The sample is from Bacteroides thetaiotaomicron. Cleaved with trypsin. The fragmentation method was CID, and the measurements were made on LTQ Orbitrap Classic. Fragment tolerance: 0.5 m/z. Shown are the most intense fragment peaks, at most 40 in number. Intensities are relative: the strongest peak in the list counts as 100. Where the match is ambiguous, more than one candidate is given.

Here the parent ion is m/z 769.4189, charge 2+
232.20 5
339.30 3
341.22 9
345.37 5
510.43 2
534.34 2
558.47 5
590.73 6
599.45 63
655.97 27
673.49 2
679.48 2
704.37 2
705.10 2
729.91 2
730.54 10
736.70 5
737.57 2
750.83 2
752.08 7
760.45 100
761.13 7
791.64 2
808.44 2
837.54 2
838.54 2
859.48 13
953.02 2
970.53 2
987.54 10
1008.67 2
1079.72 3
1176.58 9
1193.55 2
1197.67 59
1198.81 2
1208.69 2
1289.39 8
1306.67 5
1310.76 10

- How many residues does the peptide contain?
  The peptide has 14 residues.

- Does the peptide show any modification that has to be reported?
  Negative.

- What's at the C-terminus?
  R = arginine.

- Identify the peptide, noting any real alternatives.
  QVLPLQEGDNVIGR [firm]

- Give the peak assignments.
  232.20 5 y2
339.30 3 ?
341.22 9 b3
345.37 5 y3
510.43 2 ?
534.34 2 b5-NH3
558.47 5 y5
590.73 6 ?
599.45 63 y11 2+
655.97 27 y12 2+
673.49 2 y6
679.48 2 b6
704.37 2 ?
705.10 2 ?
729.91 2 ?
730.54 10 y7
736.70 5 ?
737.57 2 ?
750.83 2 ?
752.08 7 ?
760.45 100 parent-H2O 2+
761.13 7 ?
791.64 2 ?
808.44 2 b7
837.54 2 ?
838.54 2 ?
859.48 13 y8
953.02 2 ?
970.53 2 y9-NH3
987.54 10 y9
1008.67 2 ?
1079.72 3 ?
1176.58 9 b11-NH3
1193.55 2 b11
1197.67 59 y11
1198.81 2 y11 iso1
1208.69 2 ?
1289.39 8 ?
1306.67 5 b12
1310.76 10 y12

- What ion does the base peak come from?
  Ion parent-H2O 2+ is the peak at m/z 760.45: the whole peptide after loss of water.

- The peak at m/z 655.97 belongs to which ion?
  m/z 655.97 is due to y12 2+, that is, the last 12 residues (LPLQEGDNVIGR), charge 2+.

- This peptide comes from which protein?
  FHA domain-containing protein (DW011_08465, A0A0P0FAF2), residues 80 to 93; it is shared, with other genes numbering 1.